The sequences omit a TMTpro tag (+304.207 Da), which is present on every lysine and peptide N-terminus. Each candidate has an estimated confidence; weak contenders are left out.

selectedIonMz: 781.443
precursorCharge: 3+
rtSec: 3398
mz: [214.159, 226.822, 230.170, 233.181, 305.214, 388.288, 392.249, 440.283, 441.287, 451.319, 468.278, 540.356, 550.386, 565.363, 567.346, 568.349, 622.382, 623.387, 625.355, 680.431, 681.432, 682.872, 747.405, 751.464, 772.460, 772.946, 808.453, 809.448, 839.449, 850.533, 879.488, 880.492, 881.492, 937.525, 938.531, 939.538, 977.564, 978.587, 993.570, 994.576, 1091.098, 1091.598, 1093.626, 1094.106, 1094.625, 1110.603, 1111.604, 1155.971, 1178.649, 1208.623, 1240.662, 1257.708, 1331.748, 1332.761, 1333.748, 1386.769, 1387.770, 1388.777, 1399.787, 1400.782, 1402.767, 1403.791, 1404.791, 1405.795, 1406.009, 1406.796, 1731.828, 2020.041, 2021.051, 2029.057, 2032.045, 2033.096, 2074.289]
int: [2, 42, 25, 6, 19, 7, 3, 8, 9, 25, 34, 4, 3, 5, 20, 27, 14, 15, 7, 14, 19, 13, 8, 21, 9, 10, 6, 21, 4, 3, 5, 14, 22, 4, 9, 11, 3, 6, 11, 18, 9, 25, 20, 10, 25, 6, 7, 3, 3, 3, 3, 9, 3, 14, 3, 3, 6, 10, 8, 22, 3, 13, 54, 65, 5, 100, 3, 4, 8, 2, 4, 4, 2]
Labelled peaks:
m/z 305.214: whole tag
m/z 392.249: b1
m/z 451.319: y1
m/z 550.386: y2
m/z 625.355: b5++
m/z 682.872: b6++
m/z 751.464: y5
m/z 850.533: y6
m/z 978.587: y7
m/z 1093.626: y8
m/z 1094.625: y8 M+1
m/z 1208.623: y9
Shortlist:
1. SFYKDDQVGSGVK (confidence 0.90)
Modifications: only the fixed ones
Chemical formula: C87[13C]21H171N19[15N]6O31
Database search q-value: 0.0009
Organism: Bdellovibrio bacteriovorus
Measured neutral mass: 2341.307 Da
Probable second peptide in the scan: YVLAGEGNK (2+), giving y2 565.363, b2 567.346, y3 622.382, b3 680.431, y5 808.453, y6 879.488, b6 937.525

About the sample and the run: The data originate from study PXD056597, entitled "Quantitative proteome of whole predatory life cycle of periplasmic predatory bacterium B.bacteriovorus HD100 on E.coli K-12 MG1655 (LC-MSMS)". The sample under study is from Bdellovibrio bacteriovorus HD100. The sample: strain: HD100 and K-12 MG1655; material: cell pellet; genotype: wild type; medium: Ca/HEPES buffer. Proteins were digested with trypsin. Acquisition was done on Orbitrap Fusion Lumos.